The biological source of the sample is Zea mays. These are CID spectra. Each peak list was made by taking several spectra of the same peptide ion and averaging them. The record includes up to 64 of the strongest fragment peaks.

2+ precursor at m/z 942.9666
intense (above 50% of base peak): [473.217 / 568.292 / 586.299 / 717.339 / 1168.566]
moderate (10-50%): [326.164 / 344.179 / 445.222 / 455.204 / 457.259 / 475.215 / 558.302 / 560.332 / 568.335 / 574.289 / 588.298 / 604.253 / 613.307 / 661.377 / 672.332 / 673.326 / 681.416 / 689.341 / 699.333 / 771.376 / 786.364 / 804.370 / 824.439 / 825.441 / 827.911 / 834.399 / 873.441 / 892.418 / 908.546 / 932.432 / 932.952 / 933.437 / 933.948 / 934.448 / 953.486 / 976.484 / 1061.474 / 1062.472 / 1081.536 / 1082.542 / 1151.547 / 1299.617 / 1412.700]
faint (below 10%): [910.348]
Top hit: ETLELMSQEYTSNVIK (secure, 99%)
Elemental formula: C81H133N19O30S; Matched intensity: 77%; Residues whose order the peaks leave open: E1-T2, S12-K16
Fragment assignments:
* 560.332 = y5
* 661.377 = y6
* 824.439 = y7
* 953.486 = y8
* 1081.536 = y9
* 1168.566 = y10
* 1299.617 = y11
* 1412.700 = y12
* 771.376 = y13^2
* 827.911 = y14^2
* 344.179 = b3
* 473.217 = b4
* 586.299 = b5
* 717.339 = b6
* 804.370 = b7
* 932.432 = b8
* 1061.474 = b9
* 1151.547 = y10-NH3
* 326.164 = b3-H2O
* 455.204 = b4-H2O
* 568.292 = b5-H2O
* 699.333 = b6-H2O
* 786.364 = b7-H2O
* 445.222 = a4
* 558.302 = a5
* 689.341 = a6
* 933.948 = prec-H2O^2
* 934.448 = prec-NH3^2
* 457.259 = int. TLEL
* 1062.472 = b9 isotope
* 1082.542 = y9 isotope